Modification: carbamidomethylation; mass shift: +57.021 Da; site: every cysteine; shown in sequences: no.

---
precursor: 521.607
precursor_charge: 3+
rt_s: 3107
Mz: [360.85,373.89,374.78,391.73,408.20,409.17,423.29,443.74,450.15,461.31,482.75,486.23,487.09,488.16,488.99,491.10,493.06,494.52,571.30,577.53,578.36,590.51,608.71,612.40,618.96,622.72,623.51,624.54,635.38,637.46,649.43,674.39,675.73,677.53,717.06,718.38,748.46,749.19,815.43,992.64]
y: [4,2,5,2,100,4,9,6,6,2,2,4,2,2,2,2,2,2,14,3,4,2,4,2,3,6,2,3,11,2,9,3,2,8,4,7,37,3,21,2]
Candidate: VIHVEVAPFYTCK, 0.99
Backbone bonds with an ion: 5 of 12
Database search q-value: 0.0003
Source protein: Solute carrier family 53 member 1 (Xpr1, Q9Z0U0)
Location: 177-189
Organism: Mus musculus
Measured neutral mass: 1561.799 Da
Fragment matches: 408.20 is y3, 748.46 is b7, 815.43 is y6, 571.30 is y4, 423.29 is b8++, 649.43 is a6, 677.53 is b6, 718.38 is y5, 443.74 is y7++, 374.78 is b7++, 409.17 is y3 iso1, 992.64 is b9

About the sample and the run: Organisms in this study: Mus musculus and Rattus norvegicus. Conditions of this sample: method: Orbitrap Elite, nanoLC-MS/MS, CID top-10, positive; genotype: Noelin-1 knockout; treatment: affinity purification with anti-Noelin-1 serum. Peptides were produced with trypsin as the protease. Fragmented by CID. Fragment m/z values are accurate only to about 0.5.